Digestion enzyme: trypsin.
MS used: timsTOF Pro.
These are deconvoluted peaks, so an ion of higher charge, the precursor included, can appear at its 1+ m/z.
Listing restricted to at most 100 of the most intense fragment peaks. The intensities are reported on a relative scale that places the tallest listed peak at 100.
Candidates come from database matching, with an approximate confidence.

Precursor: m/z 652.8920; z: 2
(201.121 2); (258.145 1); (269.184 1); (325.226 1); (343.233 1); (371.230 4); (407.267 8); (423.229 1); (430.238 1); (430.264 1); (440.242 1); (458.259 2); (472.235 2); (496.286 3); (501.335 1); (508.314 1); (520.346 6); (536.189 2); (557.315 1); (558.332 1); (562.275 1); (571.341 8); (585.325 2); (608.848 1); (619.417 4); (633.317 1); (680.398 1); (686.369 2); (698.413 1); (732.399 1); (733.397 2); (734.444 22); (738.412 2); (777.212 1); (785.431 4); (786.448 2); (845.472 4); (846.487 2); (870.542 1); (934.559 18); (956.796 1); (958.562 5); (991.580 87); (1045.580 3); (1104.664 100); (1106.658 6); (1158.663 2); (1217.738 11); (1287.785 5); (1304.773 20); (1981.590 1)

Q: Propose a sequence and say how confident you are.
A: SLLGK[Lactyl]DVLFLK (prob. 0.90)

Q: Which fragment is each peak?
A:
ion	m/z
b2+	201.12
int GK[Lactyl]	258.15
a4+	343.23
b4+	371.23
y3+	407.27
int GK[Lactyl]DV	472.24
y8++	496.29
y4+	520.35
b5+	571.34
y5+	619.42
b6+	686.37
y6+	734.44
b7+	785.43
y7+	934.56
y8+	991.58
b9+	1045.58
y9+	1104.66
b10+	1158.66
y10+	1217.74
prec+	1304.77

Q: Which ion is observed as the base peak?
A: The ion y9+ gives the peak at m/z 1104.664; it corresponds to the last 9 residues (LGKDVLFLK), charge 1+.

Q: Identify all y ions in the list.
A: y3, y4, y5, y6, y7, y8, y9 and y10.

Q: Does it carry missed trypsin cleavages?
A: Zero.